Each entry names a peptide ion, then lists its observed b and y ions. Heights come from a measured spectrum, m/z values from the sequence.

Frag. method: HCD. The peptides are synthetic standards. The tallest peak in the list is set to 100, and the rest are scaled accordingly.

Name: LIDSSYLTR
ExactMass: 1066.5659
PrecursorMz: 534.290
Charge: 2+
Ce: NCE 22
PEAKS
954.489 <6.5> = y8
893.461 <0.5> = b8
841.405 <100.0> = y7
792.414 <0.5> = b7
726.378 <11.4> = y6
679.330 <1.1> = b6
639.346 <5.8> = y5
552.314 <5.2> = y4
516.266 <1.7> = b5
477.748 <2.7> = y8^2+
429.234 <2.1> = b4
421.206 <0.5> = y7^2+
389.251 <2.6> = y3
342.202 <7.8> = b3
276.167 <2.5> = y2
227.175 <36.8> = b2
175.119 <1.2> = y1

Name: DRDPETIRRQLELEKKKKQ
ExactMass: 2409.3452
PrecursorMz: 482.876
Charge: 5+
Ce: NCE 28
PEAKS
712.734 <6.2> = b17^3+
627.338 <22.8> = b15^3+
613.258 <12.7> = b5
584.639 <97.0> = b14^3+
570.299 <3.8> = b9^2+
541.625 <11.6> = b13^3+
531.361 <9.1> = y4
503.930 <7.7> = b12^3+
476.628 <99.8> = y11^3+
460.916 <3.6> = b11^3+
403.266 <9.5> = y3
387.162 <100.0> = b3
380.535 <4.4> = b9^3+
330.232 <52.2> = y5^2+
275.171 <8.9> = y2
272.135 <5.3> = b2
266.184 <9.7> = y4^2+
147.076 <73.7> = y1

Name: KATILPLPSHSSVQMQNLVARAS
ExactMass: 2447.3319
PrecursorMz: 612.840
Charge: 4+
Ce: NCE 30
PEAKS
973.530 <7.3> = b18^2+
916.988 <17.7> = b17^2+
859.967 <10.5> = b16^2+
858.479 <7.3> = y8
795.937 <22.5> = b15^2+
737.492 <4.7> = b7
730.421 <100.0> = y7
730.417 <100.0> = b14^2+
706.058 <12.6> = b20^3+
666.388 <22.1> = b13^2+
649.356 <10.7> = b18^3+
616.854 <11.1> = b12^2+
616.378 <22.8> = y6
611.661 <5.9> = b17^3+
573.338 <3.3> = b11^2+
529.821 <3.4> = b10^2+
527.355 <29.7> = b5
503.294 <76.4> = y5
414.271 <5.2> = b4
404.225 <48.6> = y4
333.188 <4.5> = y3
312.708 <5.9> = b6^2+
200.139 <6.2> = b2
106.050 <12.7> = y1

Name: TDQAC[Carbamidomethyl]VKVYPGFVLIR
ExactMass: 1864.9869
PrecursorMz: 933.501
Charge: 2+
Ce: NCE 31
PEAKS
1521.861 <13.6> = y13
1450.824 <21.1> = y12
1290.793 <40.5> = y11
1191.725 <96.2> = y10
1065.503 <13.3> = b9
1063.630 <84.9> = y9
964.561 <100.0> = y8
902.440 <18.7> = b8
825.463 <19.8> = y14^2+
803.372 <9.9> = b7
801.498 <69.0> = y7
761.434 <14.6> = y13^2+
725.916 <9.9> = y12^2+
675.277 <9.2> = b6
576.208 <14.4> = b5
416.178 <30.1> = b4
345.140 <26.1> = b3
217.082 <10.0> = b2
175.119 <33.0> = y1

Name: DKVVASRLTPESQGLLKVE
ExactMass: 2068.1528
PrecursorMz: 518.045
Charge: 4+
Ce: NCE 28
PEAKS
970.568 <20.3> = b9
869.520 <4.7> = b8
791.433 <9.5> = b15^2+
734.891 <34.6> = b14^2+
706.381 <9.9> = b13^2+
658.413 <100.0> = y6
642.351 <49.9> = b12^2+
601.392 <18.2> = y5
598.835 <96.7> = b11^2+
534.314 <9.7> = b10^2+
490.263 <23.4> = b14^3+
488.308 <75.4> = y4
485.788 <74.8> = b9^2+
442.266 <4.8> = b4
437.256 <8.7> = y8^2+
435.264 <4.1> = b8^2+
428.570 <12.6> = b12^3+
399.559 <5.2> = b11^3+
393.740 <5.7> = y7^2+
375.224 <26.1> = y3
343.198 <13.9> = b3
329.710 <4.8> = y6^2+
324.194 <4.9> = b9^3+
301.200 <7.1> = y5^2+
247.129 <10.9> = y2
244.129 <13.9> = b2
148.060 <82.9> = y1

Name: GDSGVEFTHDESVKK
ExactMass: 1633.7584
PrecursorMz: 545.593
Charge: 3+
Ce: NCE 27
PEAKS
842.437 <3.6> = y7
731.862 <51.0> = y13^2+
705.378 <5.3> = y6
688.346 <38.7> = y12^2+
659.836 <21.4> = y11^2+
610.301 <47.2> = y10^2+
545.780 <100.0> = y9^2+
472.246 <3.9> = y8^2+
421.722 <2.4> = y7^2+
317.109 <2.7> = b4
275.208 <2.7> = y2
260.088 <4.3> = b3
173.056 <14.6> = b2
147.113 <7.3> = y1

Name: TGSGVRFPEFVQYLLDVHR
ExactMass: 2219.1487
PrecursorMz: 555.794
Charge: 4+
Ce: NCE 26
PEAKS
1305.659 <4.3> = b12
1177.600 <8.0> = b11
1078.532 <9.4> = b10
1043.563 <9.6> = y8
931.463 <6.2> = b9
915.505 <30.7> = y7
791.407 <7.0> = b14^2+
758.401 <7.1> = y12^2+
752.441 <36.0> = y6
734.865 <19.2> = b13^2+
707.041 <66.8> = y18^3+
705.368 <3.4> = b7
688.034 <100.0> = y17^3+
682.686 <4.6> = b18^3+
659.023 <27.8> = y16^3+
653.333 <48.3> = b12^2+
645.354 <10.4> = y10^2+
640.016 <6.1> = y15^3+
639.357 <94.2> = y5
606.993 <7.4> = y14^3+
589.304 <15.0> = b11^2+
571.819 <7.3> = y9^2+
558.299 <2.7> = b6
539.769 <16.7> = b10^2+
526.273 <62.1> = y4
522.285 <12.1> = y8^2+
505.937 <4.2> = y12^3+
466.235 <3.7> = b9^2+
458.256 <15.5> = y7^2+
430.572 <3.1> = y10^3+
411.246 <18.2> = y3
381.549 <3.9> = y9^3+
376.724 <9.8> = y6^2+
320.182 <21.2> = y5^2+
312.178 <10.9> = y2
246.108 <3.2> = b3
206.127 <6.0> = y3^2+
175.119 <11.2> = y1
159.076 <37.5> = b2

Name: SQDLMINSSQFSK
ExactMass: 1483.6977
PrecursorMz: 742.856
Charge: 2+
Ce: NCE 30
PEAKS
1269.614 <49.9> = y11
1154.587 <23.3> = y10
1041.503 <73.4> = y9
910.463 <81.2> = y8
797.379 <71.4> = y7
688.333 <2.5> = b6
683.336 <24.0> = y6
596.304 <14.5> = y5
575.249 <16.2> = b5
509.272 <9.2> = y4
444.209 <24.3> = b4
381.213 <16.9> = y3
331.125 <100.0> = b3
234.145 <13.3> = y2
216.098 <49.3> = b2
147.113 <12.5> = y1